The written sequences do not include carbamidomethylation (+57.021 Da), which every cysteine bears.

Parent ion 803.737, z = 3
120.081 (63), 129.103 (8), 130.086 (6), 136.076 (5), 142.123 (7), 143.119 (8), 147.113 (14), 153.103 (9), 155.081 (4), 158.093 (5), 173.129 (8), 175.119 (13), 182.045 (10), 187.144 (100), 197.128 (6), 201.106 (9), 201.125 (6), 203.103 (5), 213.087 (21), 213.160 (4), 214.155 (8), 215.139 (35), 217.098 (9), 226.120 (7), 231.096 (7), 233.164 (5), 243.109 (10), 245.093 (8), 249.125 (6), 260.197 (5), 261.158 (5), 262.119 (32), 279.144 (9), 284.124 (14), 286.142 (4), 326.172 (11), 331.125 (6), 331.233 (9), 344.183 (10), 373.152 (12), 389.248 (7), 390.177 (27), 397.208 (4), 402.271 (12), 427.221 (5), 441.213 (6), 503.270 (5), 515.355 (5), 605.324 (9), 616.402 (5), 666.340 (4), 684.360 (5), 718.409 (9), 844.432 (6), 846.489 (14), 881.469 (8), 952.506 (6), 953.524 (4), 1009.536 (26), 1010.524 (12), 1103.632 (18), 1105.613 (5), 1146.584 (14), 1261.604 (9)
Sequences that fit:
- TIETLFTNDLDHGAYISETIR (confidence 0.99)
Modifications: none | Chemical formula: C106H165N27O37 | Intensity explained: 55% | Organism: Proteus mirabilis | Order not shown by the fragments: T1-I2, T4-L10, S17-E18, T19-I20
Assignments: 120.081 imm(F) | 136.076 imm(Y) | 158.093 y1-NH3 | 173.129 IS-CO internal | 175.119 y1 | 187.144 a2 | 197.128 b2-H2O | 201.125 IS internal | 203.103 ET-CO internal | 213.087 ET-H2O internal | 215.139 b2 | 231.096 ET internal | 233.164 LF-CO internal | 249.125 FT internal | 261.158 LF internal | 326.172 b3-H2O | 331.125 TND internal | 344.183 b3 | 389.248 y3 | 427.221 b4-H2O | 605.324 y5 | 718.409 y6 | 881.469 y7 | 952.506 y8 | 1009.536 y9 | 1146.584 y10 | 1261.604 y11
Probably co-isolated: FNQIGSLTETLAAIK, charge 2, m/z 803.45; its peaks: 147.113 y1 | 260.197 y2 | 262.119 b2 | 331.233 y3 | 390.177 b3 | 402.271 y4 | 515.355 y5 | 616.402 y6 | 846.489 y8 | 1103.632 y11

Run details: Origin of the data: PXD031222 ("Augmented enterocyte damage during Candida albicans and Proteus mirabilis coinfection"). Species listed for the study: Candida albicans and Proteus mirabilis HI4320. Conditions of this sample: strain: HI4320; medium: KBM cell culture medium; treatment: none (unconditioned medium); time: 5 h. Digest: trypsin. MS instrument: Q Exactive HF.